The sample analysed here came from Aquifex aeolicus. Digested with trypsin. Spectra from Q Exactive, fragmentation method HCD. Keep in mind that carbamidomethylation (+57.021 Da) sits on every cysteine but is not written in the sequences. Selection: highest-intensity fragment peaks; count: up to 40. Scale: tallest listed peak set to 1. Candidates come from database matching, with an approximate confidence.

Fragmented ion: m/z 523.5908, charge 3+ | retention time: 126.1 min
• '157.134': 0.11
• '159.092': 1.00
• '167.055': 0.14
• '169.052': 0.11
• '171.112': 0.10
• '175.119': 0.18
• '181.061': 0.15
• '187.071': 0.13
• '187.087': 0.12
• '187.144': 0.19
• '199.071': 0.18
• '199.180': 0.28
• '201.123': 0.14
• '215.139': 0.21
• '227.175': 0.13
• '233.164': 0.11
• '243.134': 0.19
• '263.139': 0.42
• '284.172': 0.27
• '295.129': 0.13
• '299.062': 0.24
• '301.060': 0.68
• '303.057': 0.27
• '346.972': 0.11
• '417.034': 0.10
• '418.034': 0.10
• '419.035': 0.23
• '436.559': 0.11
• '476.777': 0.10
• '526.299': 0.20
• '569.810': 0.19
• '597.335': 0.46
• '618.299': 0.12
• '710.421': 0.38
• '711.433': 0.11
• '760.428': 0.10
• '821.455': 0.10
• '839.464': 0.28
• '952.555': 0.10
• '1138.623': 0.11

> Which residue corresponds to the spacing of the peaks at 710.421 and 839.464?
Spacing 129.043 -> glutamate (E), residue mass 129.043.

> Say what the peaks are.
284.172 [y2]; 526.299 [y4]; 597.335 [y5]; 710.421 [y6]; 839.464 [y7]; 952.555 [y8]; 476.777 [y8^2+]; 1138.623 [y10]; 569.810 [y10^2+]; 821.455 [y7-H2O]; 159.092 [Imm-W]

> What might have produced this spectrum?
EDWGEIELALEHK (0.99)